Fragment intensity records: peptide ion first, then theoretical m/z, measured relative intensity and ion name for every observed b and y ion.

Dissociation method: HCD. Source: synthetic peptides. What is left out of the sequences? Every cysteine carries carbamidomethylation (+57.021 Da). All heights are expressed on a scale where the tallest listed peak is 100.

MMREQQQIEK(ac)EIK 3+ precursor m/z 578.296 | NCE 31
147.1128 18 y1
260.1969 19 y2
263.0883 6 b2
338.6489 12 b5^2
389.2395 10 y3
401.2395 2 y6^2
402.6782 36 b6^2
419.1894 7 b3
466.7075 18 b7^2
523.2495 2 b8^2
548.2319 12 b4
559.3450 35 y4
676.2905 50 b5
688.3876 100 y5
735.8992 25 y11^2
801.4716 98 y6
804.3491 44 b6
929.5302 25 y7
932.4077 34 b7
1045.4917 2 b8
1057.5887 4 y8
1174.5343 4 b9

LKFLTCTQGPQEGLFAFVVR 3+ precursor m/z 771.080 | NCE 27
175.1190 8 y1
242.1863 19 b2
274.1874 13 y2
373.2558 8 y3
389.2547 10 b3
502.3388 12 b4
520.3242 34 y4
591.3613 53 y5
603.3865 14 b5
631.8482 30 y11^2
660.3589 13 y12^2
702.3530 13 b12^2
730.8638 18 b13^2
738.4297 100 y6
763.4171 8 b6
774.9121 9 y14^2
851.5138 27 y7
854.9274 6 y15^2
864.4648 7 b7
905.4512 13 y16^2
908.5353 76 y8
992.5234 26 b8
1035.5275 16 y18^2
1037.5779 45 y9
1049.5448 20 b9
1099.5750 7 y19^2
1165.6365 10 y10
1262.6892 9 y11
1319.7107 9 y12

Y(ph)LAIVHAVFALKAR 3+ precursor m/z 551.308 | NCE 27
175.1190 2 y1
244.1712 2 y4^2
353.2239 6 y6^2
357.1210 21 b2
374.2510 5 y3
428.1581 18 b3
438.2767 3 y8^2
487.3351 8 y4
506.8062 26 y9^2
541.2422 3 b4
556.3404 37 y10^2
558.3722 6 y5
612.8824 38 y11^2
648.4009 100 y12^2
704.9430 7 y13^2
705.4406 21 y6
804.5090 4 y7
848.4066 6 b7
875.5461 7 y8
947.4750 5 b8

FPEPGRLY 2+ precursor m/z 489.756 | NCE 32
182.0812 2 y1
245.1284 9 b2
303.1739 9 y5^2
374.1711 4 b3
416.2216 15 y7^2
508.2878 3 y4
605.3406 100 y5
734.3832 24 y6
831.4359 14 y7

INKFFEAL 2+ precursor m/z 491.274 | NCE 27
132.1019 76 y1
203.1390 49 y2
228.1343 16 b2
332.1816 5 y3
356.2292 7 b3
390.2080 13 b6^2
425.7265 11 b7^2
503.2976 11 b4
626.3184 3 y5
650.3661 11 b5
754.4134 47 y6
779.4086 32 b6
850.4457 44 b7
868.4564 100 y7

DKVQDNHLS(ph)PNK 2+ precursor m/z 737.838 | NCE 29
147.1128 11 y1
244.1292 70 b2
261.1557 10 y2
343.1976 60 b3
358.2085 100 y3
471.2562 19 b4
525.2068 33 y4
566.7428 9 y9^2
586.2831 53 b5
616.2770 51 y10^2
638.2909 12 y5
664.7852 19 b11^2
700.3260 11 b6
775.3499 16 y6
837.3849 28 b7
889.3928 27 y7
950.4690 39 b8
1004.4197 25 y8
1132.4783 13 y9
1231.5468 36 y10

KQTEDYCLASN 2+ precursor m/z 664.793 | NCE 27
133.0608 58 y1
220.0928 100 y2
257.1608 2 b2
291.1299 22 y3
358.2085 3 b3
383.1743 2 b6^2
404.2140 6 y4
463.1896 17 b7^2
487.2511 5 b4
519.7317 12 b8^2
555.2502 10 b9^2
564.2446 6 y5
598.7662 10 b10^2
602.2780 9 b5
727.3079 1 y6
765.3414 16 b6
925.3720 32 b7
1038.4561 35 b8
1109.4932 52 b9
1196.5253 14 b10

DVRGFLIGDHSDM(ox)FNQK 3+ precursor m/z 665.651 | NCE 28
147.1128 42 y1
511.7216 33 y8^2
555.7881 42 b10^2
599.3042 25 b11^2
656.8177 100 b12^2
683.3181 25 y5
688.3777 42 b6
730.3354 50 b13^2
798.3451 17 y6
801.4617 17 b7
803.8696 33 b14^2
860.8911 67 b15^2
885.3771 50 y7
924.9203 33 b16^2
973.5101 67 b9